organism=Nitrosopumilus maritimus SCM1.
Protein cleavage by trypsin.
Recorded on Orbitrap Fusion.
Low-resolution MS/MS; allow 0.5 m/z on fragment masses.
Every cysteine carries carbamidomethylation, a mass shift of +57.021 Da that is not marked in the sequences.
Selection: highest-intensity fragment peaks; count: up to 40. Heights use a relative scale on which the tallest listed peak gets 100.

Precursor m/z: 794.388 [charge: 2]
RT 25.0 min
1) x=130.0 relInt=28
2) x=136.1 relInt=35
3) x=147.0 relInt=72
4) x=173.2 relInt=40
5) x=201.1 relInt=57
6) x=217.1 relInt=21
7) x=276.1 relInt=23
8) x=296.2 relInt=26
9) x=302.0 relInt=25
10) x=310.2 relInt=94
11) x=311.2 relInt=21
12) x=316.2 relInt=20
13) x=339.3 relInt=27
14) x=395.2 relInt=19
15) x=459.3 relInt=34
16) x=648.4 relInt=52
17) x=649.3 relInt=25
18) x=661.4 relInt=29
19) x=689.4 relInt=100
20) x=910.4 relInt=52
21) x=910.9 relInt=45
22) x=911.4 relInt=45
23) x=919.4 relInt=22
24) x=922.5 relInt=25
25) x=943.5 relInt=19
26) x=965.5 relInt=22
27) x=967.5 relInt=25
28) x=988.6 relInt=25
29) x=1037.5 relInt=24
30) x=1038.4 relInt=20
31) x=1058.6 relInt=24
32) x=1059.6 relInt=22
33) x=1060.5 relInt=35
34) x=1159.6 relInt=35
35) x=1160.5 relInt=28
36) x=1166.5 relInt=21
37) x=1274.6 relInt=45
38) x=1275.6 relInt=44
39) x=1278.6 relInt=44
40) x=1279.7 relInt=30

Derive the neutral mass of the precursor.
Applying (m/z − 1.00728) × 2 yields 1586.761 Da.

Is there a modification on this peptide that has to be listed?
No, none to report.

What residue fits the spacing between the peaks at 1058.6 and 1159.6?
That is a gap of 101.0, so it matches threonine (T) (residue mass 101.0).

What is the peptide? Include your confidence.
LSLDTDASHPLQYQ
Confidence: 99%

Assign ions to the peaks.
310.2 = y2, 147.0 = y1, 201.1 = b2, 648.4 = y5, 1274.6 = y11, 1278.6 = b12, 1275.6 = y11 isotope, 173.2 = a2, 1159.6 = y10, 136.1 = immonium Y, 1279.7 = b12 isotope, 130.0 = y1-17, 1160.5 = y10 isotope, 296.2 = b3-18, 649.3 = y5 isotope, 922.5 = b9-18, 1058.6 = y9, 1037.5 = b10, 1038.4 = b10 isotope, 943.5 = y8

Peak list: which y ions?
y1, y2, y5, y8, y9, y10 and y11.